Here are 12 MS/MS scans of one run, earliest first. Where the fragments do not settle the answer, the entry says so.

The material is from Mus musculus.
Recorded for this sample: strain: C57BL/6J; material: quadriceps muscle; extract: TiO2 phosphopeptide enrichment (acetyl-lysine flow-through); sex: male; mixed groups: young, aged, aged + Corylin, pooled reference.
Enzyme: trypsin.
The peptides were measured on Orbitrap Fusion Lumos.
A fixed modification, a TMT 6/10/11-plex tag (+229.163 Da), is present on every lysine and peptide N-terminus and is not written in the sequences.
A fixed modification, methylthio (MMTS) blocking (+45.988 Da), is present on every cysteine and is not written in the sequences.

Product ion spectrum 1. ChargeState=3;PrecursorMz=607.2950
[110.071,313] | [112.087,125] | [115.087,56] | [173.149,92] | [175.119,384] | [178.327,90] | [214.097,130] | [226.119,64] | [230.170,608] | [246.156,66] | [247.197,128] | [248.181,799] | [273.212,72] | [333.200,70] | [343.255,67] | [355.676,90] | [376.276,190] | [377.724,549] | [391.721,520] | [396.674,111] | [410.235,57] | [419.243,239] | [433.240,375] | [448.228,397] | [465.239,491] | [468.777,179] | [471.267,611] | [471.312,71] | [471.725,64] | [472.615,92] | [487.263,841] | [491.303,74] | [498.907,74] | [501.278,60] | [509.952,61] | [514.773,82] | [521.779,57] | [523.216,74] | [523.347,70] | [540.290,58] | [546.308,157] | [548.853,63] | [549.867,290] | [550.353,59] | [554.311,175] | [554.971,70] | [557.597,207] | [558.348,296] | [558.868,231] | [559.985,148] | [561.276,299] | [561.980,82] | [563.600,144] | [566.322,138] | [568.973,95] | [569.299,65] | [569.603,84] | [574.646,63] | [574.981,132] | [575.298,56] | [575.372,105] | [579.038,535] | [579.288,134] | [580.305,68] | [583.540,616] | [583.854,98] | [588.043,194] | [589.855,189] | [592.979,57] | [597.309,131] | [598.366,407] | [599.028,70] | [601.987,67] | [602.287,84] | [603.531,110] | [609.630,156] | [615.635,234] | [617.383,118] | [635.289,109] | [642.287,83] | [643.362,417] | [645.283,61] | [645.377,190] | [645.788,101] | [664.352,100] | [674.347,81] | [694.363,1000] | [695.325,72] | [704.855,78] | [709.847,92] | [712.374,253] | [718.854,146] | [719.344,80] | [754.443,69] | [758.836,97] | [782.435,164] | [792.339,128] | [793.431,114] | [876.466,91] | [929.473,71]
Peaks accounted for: no assignments
Candidates: not identified

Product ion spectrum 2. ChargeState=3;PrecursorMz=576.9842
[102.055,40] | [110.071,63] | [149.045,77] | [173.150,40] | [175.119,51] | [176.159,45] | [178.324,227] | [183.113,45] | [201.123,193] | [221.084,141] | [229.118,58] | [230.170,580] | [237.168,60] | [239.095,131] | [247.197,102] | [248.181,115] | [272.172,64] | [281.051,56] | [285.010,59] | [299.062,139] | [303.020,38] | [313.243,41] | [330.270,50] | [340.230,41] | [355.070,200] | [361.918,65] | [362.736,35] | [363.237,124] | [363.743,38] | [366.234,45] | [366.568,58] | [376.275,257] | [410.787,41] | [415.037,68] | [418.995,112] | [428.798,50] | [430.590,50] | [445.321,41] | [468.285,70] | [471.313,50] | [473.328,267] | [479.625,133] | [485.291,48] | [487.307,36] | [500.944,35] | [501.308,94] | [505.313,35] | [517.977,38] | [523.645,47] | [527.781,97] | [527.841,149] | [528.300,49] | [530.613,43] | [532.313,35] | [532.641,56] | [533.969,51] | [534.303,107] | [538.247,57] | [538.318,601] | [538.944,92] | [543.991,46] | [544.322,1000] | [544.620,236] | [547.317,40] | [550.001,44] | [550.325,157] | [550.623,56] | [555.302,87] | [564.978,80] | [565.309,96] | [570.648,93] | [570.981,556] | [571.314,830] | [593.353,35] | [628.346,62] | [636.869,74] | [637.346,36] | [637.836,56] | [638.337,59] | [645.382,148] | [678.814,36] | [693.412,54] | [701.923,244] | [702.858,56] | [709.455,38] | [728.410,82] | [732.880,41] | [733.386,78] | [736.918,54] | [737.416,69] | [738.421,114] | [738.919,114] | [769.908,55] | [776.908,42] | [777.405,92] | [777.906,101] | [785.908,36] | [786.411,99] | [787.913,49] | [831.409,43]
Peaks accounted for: no assignments
Candidates: no peptide assigned

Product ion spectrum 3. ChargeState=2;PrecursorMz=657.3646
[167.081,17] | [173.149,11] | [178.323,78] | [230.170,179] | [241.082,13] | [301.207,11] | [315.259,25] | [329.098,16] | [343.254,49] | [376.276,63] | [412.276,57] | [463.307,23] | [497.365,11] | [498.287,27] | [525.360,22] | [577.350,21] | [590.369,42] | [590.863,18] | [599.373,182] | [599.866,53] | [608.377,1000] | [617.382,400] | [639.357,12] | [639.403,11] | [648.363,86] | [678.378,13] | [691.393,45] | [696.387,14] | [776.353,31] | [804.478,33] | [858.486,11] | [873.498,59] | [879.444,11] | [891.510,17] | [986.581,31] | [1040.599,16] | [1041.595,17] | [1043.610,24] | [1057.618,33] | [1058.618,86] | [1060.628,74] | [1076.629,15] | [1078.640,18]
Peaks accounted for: 230.17: tag ion, 315.26: a1+, 343.25: b1+, 376.28: y1+, 412.28: b2-H3PO4+, 463.31: y2+, 525.36: b3-H3PO4+, 577.35: y3+, 608.38: p-H3PO4++, 639.40: b4-H3PO4+, 648.36: p-H2O++, 691.39: y4+, 804.48: y5+, 873.50: y6-H3PO4+
Candidates: {"LS[Phospho]INNSK": "95%"}

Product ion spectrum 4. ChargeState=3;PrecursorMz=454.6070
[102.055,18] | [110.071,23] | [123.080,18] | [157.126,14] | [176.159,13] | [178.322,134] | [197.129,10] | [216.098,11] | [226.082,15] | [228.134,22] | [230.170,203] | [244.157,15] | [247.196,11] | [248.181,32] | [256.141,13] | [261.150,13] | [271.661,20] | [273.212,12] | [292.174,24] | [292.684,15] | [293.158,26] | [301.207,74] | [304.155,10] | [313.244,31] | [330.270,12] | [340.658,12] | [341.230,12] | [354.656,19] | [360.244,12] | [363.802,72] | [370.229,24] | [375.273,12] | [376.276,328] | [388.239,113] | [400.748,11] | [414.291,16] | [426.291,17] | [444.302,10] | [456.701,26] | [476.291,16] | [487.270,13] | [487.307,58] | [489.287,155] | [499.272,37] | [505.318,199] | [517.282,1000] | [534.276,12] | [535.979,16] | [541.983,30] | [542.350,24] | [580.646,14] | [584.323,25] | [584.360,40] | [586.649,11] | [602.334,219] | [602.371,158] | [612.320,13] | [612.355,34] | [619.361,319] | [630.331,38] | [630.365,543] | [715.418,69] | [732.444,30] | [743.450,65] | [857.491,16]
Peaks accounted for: 102.06: Imm-E, 228.13: internal LN, 230.17: tag ion, 244.16: y2-H2O++, 273.21: a1+, 301.21: b1+, 360.24: a2+, 370.23: b2-H2O+, 376.28: y1+, 388.24: b2+, 487.31: y2-H2O+, 489.29: a3+, 499.27: b3-H2O+, 505.32: y2+, 517.28: b3+, 602.33: y3-NH3+, 602.37: a4+, 612.36: b4-H2O+, 619.36: y3+, 630.37: b4+, 715.42: y4-NH3+, 732.44: y4+, 743.45: b5+, 857.49: b6+
Candidates: {"ASEILNEK": "98%"}

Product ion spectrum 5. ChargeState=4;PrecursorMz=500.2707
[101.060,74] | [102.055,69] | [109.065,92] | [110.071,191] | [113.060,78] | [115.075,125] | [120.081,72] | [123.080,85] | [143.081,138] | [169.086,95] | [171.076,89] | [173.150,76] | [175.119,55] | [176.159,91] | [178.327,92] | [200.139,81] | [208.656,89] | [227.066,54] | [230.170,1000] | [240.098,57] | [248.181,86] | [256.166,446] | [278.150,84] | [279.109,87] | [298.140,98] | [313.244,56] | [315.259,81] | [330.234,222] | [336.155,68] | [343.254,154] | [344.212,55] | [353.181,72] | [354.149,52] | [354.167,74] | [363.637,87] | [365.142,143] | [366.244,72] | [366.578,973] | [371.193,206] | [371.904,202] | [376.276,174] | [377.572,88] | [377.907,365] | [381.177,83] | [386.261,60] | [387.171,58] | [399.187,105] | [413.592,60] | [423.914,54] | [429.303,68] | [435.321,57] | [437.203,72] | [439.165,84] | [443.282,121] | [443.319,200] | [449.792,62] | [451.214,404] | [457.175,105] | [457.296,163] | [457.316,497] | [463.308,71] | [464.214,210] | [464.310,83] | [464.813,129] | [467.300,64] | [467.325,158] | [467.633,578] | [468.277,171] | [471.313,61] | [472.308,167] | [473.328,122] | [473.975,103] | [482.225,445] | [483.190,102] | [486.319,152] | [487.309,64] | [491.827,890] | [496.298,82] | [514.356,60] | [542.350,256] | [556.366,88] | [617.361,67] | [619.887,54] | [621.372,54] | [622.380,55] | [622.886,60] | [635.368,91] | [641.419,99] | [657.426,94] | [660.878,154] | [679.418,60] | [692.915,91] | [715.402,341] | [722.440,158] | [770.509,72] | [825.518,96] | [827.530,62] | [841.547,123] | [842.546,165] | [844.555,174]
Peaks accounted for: no assignments
Candidates: no peptide assigned

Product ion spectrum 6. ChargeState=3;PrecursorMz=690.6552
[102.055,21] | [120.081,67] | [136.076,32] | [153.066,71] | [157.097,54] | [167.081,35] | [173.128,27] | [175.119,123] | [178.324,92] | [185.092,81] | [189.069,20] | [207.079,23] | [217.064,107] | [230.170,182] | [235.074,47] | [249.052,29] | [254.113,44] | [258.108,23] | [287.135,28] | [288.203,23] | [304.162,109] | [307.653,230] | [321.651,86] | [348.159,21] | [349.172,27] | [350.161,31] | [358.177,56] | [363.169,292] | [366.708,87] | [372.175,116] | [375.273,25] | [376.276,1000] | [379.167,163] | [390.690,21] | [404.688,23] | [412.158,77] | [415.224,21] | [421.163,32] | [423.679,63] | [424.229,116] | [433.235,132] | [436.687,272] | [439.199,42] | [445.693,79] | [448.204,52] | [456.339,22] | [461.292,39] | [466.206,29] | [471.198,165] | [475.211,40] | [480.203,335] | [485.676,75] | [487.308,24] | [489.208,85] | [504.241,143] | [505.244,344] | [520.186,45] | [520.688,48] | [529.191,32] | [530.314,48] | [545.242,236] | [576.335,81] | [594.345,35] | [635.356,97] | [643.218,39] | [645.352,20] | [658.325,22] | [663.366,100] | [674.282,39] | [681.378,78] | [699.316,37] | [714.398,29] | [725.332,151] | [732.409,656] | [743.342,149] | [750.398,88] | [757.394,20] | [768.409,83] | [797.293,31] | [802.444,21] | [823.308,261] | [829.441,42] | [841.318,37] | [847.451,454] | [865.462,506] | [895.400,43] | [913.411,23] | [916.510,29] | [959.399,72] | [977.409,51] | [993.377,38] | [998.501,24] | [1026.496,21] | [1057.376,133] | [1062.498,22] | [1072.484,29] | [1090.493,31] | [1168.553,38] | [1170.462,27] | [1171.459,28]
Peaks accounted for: no assignments
Candidates: not identified

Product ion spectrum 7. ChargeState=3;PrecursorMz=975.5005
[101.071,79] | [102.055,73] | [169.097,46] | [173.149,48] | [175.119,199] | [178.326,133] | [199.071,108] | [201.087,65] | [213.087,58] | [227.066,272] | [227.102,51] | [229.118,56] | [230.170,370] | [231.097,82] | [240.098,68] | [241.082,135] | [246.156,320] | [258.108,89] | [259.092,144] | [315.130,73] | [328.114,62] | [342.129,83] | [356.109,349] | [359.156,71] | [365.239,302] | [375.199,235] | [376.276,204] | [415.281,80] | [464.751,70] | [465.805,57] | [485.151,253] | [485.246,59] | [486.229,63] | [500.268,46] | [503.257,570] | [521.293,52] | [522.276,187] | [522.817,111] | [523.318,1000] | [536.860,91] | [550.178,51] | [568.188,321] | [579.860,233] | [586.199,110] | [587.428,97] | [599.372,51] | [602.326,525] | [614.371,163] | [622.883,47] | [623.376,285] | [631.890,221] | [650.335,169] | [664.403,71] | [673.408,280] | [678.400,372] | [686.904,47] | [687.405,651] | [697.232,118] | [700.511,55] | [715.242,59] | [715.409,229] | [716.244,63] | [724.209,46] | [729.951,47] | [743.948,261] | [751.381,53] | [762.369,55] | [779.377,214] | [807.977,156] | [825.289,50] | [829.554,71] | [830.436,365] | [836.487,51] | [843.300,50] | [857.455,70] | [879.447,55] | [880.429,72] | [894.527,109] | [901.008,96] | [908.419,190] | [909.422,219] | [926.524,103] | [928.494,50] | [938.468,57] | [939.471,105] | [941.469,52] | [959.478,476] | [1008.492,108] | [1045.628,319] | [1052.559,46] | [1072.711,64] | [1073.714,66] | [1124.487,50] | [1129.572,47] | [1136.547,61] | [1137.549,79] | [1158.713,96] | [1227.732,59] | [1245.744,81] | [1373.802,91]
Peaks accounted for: 101.07: Imm-Q, 102.06: Imm-E, 175.12: y1+, 230.17: tag ion, 246.16: y2+, 415.28: b3++, 465.81: b4++, 523.32: b5++, 579.86: b6++, 587.43: b1+, 700.51: b2+, 829.55: b3+, 1045.63: b5+, 1158.71: b6+
Candidates: {"KLETDLTQLQSEVEDACRDAR": "90%"}

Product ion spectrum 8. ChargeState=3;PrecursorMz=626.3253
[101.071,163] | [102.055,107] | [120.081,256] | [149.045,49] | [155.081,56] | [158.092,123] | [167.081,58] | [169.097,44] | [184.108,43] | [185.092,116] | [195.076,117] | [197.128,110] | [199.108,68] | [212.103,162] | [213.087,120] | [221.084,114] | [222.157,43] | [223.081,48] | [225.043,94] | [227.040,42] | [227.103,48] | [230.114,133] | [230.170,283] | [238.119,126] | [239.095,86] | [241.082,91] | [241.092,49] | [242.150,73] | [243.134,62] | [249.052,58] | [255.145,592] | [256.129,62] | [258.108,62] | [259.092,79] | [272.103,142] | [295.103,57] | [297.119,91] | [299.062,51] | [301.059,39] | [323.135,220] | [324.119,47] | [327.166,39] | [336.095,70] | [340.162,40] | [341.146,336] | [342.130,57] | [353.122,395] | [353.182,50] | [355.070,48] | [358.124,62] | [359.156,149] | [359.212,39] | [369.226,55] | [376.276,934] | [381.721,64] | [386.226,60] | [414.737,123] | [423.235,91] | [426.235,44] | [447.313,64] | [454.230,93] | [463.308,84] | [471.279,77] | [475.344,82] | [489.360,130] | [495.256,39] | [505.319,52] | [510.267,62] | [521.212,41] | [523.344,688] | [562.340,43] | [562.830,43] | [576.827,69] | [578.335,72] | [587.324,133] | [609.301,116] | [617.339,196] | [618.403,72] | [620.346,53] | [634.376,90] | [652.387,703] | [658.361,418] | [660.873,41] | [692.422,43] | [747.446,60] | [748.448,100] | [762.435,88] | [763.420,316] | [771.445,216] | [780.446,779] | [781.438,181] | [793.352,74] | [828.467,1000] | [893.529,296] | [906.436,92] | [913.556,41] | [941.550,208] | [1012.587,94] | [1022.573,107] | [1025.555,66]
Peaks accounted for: no assignments
Candidates: unidentified

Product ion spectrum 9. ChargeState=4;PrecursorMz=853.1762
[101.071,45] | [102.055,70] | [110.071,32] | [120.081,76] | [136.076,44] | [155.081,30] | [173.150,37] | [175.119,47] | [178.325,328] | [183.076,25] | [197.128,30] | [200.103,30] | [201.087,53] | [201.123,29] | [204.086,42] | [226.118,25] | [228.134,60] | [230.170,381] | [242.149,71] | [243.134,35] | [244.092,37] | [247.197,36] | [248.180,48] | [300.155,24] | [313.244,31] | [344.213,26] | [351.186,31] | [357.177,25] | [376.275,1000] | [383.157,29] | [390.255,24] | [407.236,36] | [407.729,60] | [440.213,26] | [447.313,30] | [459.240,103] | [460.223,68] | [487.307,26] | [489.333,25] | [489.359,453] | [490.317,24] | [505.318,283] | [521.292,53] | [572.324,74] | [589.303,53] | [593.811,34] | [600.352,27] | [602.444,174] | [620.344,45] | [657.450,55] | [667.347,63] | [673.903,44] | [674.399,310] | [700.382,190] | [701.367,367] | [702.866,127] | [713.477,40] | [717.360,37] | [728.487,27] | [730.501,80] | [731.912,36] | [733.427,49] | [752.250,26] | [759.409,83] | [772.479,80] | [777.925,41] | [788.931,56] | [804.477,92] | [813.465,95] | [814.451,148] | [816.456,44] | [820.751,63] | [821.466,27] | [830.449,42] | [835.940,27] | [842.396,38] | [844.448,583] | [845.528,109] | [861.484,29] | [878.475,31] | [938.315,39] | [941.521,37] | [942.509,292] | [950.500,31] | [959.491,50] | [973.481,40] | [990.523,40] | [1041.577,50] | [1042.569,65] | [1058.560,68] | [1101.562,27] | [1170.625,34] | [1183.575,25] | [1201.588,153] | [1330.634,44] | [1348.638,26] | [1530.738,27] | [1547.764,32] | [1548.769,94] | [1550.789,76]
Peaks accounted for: no assignments
Candidates: unidentified

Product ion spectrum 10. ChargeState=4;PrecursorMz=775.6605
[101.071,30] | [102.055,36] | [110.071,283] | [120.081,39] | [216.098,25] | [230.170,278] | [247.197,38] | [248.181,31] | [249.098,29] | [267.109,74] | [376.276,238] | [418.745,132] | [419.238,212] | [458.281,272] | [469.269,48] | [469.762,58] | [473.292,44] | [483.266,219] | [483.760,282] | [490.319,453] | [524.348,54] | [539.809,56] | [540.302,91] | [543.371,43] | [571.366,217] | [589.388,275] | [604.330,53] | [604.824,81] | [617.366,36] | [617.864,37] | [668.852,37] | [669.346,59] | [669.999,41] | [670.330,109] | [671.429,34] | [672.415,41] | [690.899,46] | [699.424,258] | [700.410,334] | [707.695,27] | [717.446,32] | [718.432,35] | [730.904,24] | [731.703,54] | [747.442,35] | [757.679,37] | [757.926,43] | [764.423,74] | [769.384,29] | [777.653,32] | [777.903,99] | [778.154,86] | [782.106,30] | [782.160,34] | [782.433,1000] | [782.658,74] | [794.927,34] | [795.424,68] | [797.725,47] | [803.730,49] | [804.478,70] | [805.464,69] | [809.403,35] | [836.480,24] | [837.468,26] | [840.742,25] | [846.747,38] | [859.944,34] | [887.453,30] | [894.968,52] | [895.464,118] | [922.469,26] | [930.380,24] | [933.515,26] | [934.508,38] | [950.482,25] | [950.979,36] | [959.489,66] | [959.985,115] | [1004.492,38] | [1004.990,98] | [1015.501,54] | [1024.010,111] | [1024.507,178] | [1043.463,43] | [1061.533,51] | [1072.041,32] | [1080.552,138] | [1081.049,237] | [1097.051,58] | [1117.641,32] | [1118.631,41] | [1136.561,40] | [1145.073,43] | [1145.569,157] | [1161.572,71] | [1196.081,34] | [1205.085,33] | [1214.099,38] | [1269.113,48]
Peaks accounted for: no assignments
Candidates: no reliable match

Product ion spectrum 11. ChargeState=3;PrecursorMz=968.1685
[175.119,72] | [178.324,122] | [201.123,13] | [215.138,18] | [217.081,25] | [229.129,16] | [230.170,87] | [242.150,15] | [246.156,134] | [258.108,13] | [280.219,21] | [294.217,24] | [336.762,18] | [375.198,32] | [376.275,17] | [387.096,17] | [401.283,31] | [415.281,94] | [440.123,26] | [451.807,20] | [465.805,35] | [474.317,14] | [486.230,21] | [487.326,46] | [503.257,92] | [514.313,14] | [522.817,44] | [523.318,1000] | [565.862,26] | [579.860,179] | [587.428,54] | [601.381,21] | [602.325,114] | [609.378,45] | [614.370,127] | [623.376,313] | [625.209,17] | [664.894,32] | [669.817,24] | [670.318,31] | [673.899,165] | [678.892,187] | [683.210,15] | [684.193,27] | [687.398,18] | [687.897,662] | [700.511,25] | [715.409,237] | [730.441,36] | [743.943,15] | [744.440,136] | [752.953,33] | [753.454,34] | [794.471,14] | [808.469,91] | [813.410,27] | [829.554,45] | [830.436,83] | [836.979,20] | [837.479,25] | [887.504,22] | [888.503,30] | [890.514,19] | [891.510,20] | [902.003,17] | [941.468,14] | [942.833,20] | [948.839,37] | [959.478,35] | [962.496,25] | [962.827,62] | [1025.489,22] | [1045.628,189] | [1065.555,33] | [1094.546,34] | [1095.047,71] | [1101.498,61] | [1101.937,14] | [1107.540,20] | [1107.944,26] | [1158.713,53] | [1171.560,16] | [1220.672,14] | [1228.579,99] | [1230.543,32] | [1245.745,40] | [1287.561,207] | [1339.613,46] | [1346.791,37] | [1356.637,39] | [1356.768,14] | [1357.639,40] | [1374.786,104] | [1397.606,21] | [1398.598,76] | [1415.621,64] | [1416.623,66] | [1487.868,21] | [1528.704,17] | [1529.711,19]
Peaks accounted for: no assignments
Candidates: unidentified

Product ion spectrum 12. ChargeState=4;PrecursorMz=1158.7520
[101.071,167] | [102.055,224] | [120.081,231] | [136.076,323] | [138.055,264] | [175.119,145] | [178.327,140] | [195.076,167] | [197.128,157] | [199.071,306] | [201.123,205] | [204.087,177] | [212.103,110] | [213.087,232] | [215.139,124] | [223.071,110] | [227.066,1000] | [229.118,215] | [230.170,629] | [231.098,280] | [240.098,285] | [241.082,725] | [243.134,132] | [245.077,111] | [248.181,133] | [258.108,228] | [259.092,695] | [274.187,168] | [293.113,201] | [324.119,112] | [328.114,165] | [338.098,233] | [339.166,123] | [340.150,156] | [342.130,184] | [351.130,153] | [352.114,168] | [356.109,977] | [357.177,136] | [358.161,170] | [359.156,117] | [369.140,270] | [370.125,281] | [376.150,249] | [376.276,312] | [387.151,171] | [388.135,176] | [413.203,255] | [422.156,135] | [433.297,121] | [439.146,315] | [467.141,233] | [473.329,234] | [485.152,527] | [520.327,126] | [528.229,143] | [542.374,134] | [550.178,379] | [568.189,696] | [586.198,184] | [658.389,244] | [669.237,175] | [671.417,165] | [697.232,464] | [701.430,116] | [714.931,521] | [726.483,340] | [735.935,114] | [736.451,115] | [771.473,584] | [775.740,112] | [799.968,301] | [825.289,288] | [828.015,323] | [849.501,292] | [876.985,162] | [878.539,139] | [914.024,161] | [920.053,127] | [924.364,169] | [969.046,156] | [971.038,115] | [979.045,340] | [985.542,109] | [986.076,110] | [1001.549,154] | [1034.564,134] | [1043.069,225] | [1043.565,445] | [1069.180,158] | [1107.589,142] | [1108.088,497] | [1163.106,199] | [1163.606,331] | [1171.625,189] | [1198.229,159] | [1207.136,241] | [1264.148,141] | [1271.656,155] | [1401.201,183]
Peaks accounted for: no assignments
Candidates: no confident match